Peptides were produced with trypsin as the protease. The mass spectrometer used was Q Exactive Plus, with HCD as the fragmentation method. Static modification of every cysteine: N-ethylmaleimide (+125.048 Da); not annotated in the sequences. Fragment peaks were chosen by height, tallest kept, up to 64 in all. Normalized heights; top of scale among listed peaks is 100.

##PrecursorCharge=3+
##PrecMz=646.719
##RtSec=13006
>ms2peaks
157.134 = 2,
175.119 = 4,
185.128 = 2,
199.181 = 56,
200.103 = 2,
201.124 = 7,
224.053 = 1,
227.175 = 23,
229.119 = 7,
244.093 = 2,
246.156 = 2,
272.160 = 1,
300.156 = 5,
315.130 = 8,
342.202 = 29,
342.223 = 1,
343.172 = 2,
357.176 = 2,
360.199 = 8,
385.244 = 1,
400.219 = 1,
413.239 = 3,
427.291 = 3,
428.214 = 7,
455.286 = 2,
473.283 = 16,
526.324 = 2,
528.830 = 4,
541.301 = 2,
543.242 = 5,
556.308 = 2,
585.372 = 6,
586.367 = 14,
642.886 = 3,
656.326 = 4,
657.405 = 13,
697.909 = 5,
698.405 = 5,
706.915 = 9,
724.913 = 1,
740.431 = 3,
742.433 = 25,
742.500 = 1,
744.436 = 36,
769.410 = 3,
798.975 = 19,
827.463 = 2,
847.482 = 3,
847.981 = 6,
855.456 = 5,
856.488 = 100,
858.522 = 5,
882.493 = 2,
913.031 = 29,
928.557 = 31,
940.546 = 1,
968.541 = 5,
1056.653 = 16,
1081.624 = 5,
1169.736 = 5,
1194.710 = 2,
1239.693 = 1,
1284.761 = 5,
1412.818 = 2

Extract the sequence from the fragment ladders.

For precursor m/z 646.719 and charge 3+: neutral mass 1937.135 Da.

In the y series, reading runs from the C-terminus and begins at water plus a proton (19.018):
y1 175.119: +156.101 = R
y2 246.156: +71.037 = A
y3 360.199: +114.043 = N
y4 473.283: +113.084 = L/I
y5 586.367: +113.084 = L/I
y6 657.405: +71.038 = A
y7 744.436: +87.031 = S
y9 928.557: +184.121 = a gap, perhaps A + L/I
y10 1056.653: +128.096 = K
y11 1169.736: +113.083 = L/I
y12 1284.761: +115.025 = D
y13 1412.818: +128.057 = Q
Difference between MH+ and the last y ion: 525.32 = an unresolved gap

b ions, from the N-terminus, starting at a proton (1.007):
b2 227.175: +226.168 = a gap consistent with L/I + L/I
b3 342.202: +115.027 = D
b4 455.286: +113.084 = L/I
b5 526.324: +71.038 = A
b7 769.410: +243.086 = a gap, perhaps D + Q, or E + N, or G + W
b8 882.493: +113.083 = L/I
b10 1081.624: +199.131 = a gap, perhaps A + K
b11 1194.710: +113.086 = L/I

The complement of y 928.557 lies 71.03 from b 1081.624: A

So far the sequence reads [226.168 Da]DLAQDLKALSALLNAR, with masses in place of the unread parts. L = Leu or Ile.

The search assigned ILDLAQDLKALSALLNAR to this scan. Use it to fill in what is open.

The gap of 226.168 is IL, calculated 226.168.
Total: 1937.131 Da calculated, 1937.135 Da from the precursor.

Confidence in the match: 99%
Labelled peaks:
  157.134 int(LA-CO)
  175.119 y1
  185.128 int(LA)
  199.181 a2
  200.103 int(AQ)
  201.124 int(LS)
  227.175 b2
  229.119 int(LD)
  244.093 int(QD)
  246.156 y2
  272.160 int(ALS)
  300.156 int(DLA)
  315.130 int(AQD)
  342.202 b3
  343.172 y3-NH3
  357.176 int(QDL)
  360.199 y3
  385.244 int(LSAL)
  413.239 int(LDLA)
  427.291 a4
  428.214 int(DLAQ)
  455.286 b4
  473.283 y4
  526.324 b5
  528.830 y10(2+)
  585.372 y11(2+)
  586.367 y5
  642.886 y12(2+)
  657.405 y6
  697.909 y13-H2O(2+)
  698.405 y13-NH3(2+)
  706.915 y13(2+)
  742.433 y14(2+)
  744.436 y7
  769.410 b7
  798.975 y15(2+)
  847.482 y16-H2O(2+)
  847.981 y16-NH3(2+)
  856.488 y16(2+)
  882.493 b8
  913.031 y17(2+)
  928.557 y9
  1056.653 y10
  1081.624 b10
  1169.736 y11
  1194.710 b11
  1284.761 y12
  1412.818 y13